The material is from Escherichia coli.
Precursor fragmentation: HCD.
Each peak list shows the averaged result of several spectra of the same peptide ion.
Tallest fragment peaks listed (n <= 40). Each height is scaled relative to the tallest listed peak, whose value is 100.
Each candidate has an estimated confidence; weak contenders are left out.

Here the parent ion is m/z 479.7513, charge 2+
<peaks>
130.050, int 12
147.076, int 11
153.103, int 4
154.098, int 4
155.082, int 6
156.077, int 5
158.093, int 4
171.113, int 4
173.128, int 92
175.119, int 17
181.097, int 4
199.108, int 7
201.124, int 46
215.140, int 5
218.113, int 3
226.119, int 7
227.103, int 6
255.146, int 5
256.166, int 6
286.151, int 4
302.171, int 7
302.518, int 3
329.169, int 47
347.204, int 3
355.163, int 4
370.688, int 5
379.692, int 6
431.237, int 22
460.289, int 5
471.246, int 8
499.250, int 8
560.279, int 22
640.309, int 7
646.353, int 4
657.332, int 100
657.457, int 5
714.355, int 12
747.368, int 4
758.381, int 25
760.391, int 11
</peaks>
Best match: SLTPEQQR
Chance of being right: 99%
Also possible: none
Elemental formula: C39H67N13O15; Explained intensity: 78%; From protein: Autonomous glycyl radical cofactor (grcA, P68066)
Fragment matches: 657.33 = y5, 173.13 = a2, 329.17 = y5++, 201.12 = b2, 758.38 = y6, 431.24 = y3, 560.28 = y4, 175.12 = y1, 199.11 = int. TP, 302.17 = b3, 640.31 = y5-NH3, 227.10 = int. PE, 379.69 = y6++, 215.14 = int. LT, 370.69 = y6-H2O++, 286.15 = y2-NH3, 158.09 = y1-NH3, 171.11 = int. TP-CO, 355.16 = int. PEQ, 181.10 = int. TP-H2O